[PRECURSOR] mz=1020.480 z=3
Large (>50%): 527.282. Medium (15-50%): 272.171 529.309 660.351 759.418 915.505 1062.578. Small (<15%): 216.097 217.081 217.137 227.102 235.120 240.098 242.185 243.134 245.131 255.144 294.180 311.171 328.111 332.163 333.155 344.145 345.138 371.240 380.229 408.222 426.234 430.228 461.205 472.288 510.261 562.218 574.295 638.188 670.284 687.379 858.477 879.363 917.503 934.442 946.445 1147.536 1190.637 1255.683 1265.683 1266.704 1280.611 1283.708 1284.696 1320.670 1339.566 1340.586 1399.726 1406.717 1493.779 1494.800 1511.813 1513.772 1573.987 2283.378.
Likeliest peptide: MLSELKDEYDDLAESEQFGVVMGTVPR as its M+1 isotope (prob. 90%)
Modifications: none
Chemical formula: C132H208N32O47S2
Intensity explained: 53%
Bond coverage: 17 of 26
Protein match: Protein diaphanous homolog 1 (DIAPH1, O60610)
Protein positions: 906-932
Species: Homo sapiens
Order not fixed by the main ion series: M1-L2, K6-E8, Y9-D11, L12-E14, S15-E16, P26-R27
Annotated peaks: 217.081 -> int SE, 217.137 -> a2+, 242.185 -> int LK, 243.134 -> int EL, 245.131 -> b2+, 255.144 -> y2-NH3+, 272.171 -> y2+, 332.163 -> b3+, 333.155 -> int QFG, 344.145 -> int DDL, 345.138 -> int SEQ, 371.240 -> y3+, 461.205 -> b4+, 472.288 -> y4+, 529.309 -> y5+, 574.295 -> b5+, 660.351 -> y6+, 670.284 -> b11++, 759.418 -> y7+, 858.477 -> y8+, 915.505 -> y9+, 946.445 -> b8+, 1062.578 -> y10+, 1190.637 -> y11+, 1339.566 -> b11+, 1406.717 -> y13+

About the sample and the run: In terms of species, the sample is from Homo sapiens. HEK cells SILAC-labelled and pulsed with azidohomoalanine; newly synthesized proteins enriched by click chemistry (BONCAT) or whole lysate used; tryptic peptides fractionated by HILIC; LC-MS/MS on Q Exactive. Recorded for this sample: material: cultured cells; fraction: HILIC fraction 10. Protease used: trypsin. Fragmentation by HCD.